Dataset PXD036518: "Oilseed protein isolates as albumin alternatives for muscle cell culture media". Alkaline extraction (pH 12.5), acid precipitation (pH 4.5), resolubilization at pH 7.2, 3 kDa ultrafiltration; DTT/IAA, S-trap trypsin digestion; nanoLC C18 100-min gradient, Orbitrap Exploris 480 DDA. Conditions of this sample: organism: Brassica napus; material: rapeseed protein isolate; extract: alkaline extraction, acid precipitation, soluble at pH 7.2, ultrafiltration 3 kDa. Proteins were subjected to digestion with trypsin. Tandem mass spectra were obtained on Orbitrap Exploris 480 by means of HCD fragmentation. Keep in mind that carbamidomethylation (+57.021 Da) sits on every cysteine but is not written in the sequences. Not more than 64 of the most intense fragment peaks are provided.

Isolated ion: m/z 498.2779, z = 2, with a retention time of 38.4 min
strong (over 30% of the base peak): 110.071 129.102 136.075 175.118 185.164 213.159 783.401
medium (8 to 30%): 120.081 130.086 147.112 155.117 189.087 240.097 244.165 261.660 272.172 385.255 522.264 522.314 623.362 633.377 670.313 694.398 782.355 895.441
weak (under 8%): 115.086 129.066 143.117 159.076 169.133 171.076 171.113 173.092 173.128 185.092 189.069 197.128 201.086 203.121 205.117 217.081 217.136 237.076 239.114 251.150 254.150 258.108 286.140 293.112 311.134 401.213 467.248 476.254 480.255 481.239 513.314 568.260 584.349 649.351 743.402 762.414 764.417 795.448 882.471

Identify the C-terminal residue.
It is arginine (R).

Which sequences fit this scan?
IVIGDPPER
Confidence: 99%

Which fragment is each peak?
y1 = 175.118, a2 = 185.164, b2 = 213.159, internal-IGD = 286.140, y3 = 401.213, y4-H2O = 480.255, y4-NH3 = 481.239, y6 = 670.313, y7 = 783.401, y8 = 882.471

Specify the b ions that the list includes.
b2.

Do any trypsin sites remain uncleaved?
None.

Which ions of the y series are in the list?
y1, y3, y6, y7 and y8.